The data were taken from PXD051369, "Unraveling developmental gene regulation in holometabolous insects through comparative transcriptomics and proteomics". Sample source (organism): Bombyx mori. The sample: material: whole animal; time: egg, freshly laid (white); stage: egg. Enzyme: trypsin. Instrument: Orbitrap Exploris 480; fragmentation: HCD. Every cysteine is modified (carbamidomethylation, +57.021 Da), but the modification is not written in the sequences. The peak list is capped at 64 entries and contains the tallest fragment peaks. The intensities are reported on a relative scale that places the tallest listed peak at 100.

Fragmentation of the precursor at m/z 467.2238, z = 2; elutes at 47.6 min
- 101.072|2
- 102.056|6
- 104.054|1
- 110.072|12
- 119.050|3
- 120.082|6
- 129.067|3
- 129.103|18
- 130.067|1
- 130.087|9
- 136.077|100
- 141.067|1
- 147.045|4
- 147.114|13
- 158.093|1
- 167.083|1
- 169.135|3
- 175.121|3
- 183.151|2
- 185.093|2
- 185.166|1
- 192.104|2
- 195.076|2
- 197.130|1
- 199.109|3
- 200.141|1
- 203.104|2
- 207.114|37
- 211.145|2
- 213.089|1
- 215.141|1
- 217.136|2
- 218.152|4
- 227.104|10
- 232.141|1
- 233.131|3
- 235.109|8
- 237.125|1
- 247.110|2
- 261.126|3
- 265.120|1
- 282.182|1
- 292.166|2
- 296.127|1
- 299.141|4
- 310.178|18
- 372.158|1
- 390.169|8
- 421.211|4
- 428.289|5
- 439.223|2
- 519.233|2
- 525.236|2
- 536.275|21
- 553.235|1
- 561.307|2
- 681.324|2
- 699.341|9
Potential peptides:
#1 AYYPEYK, probability 99%
Modifications: none
Elemental formula: C46H60N8O13
Precursor mass error: +5.4 ppm
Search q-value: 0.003
Observed mass: 932.433 Da
Peptide ends: one end was not made by the enzyme
Peak annotations:
- 101.072|2 [?]
- 102.056|6 [imm. E]
- 104.054|1 [?]
- 110.072|12 [?]
- 119.050|3 [?]
- 120.082|6 [?]
- 129.067|3 [?]
- 129.103|18 [y1-H2O]
- 130.067|1 [?]
- 130.087|9 [y1-NH3]
- 136.077|100 [imm. Y]
- 141.067|1 [?]
- 147.045|4 [?]
- 147.114|13 [y1]
- 158.093|1 [?]
- 167.083|1 [?]
- 169.135|3 [?]
- 175.121|3 [?]
- 183.151|2 [?]
- 185.093|2 [?]
- 185.166|1 [?]
- 192.104|2 [?]
- 195.076|2 [?]
- 197.130|1 [?]
- 199.109|3 [internal PE-CO]
- 200.141|1 [?]
- 203.104|2 [?]
- 207.114|37 [a2]
- 211.145|2 [?]
- 213.089|1 [?]
- 215.141|1 [?]
- 217.136|2 [?]
- 218.152|4 [?]
- 227.104|10 [internal PE]
- 232.141|1 [?]
- 233.131|3 [internal YP-CO]
- 235.109|8 [b2]
- 237.125|1 [?]
- 247.110|2 [?]
- 261.126|3 [internal YP]
- 265.120|1 [?]
- 282.182|1 [?]
- 292.166|2 [y2-H2O]
- 296.127|1 [?]
- 299.141|4 [?]
- 310.178|18 [y2]
- 372.158|1 [internal YPE-H2O]
- 390.169|8 [internal YPE]
- 421.211|4 [y3-H2O]
- 428.289|5 [?]
- 439.223|2 [y3]
- 519.233|2 [?]
- 525.236|2 [?]
- 536.275|21 [y4]
- 553.235|1 [internal YYPE]
- 561.307|2 [?]
- 681.324|2 [y5-H2O]
- 699.341|9 [y5]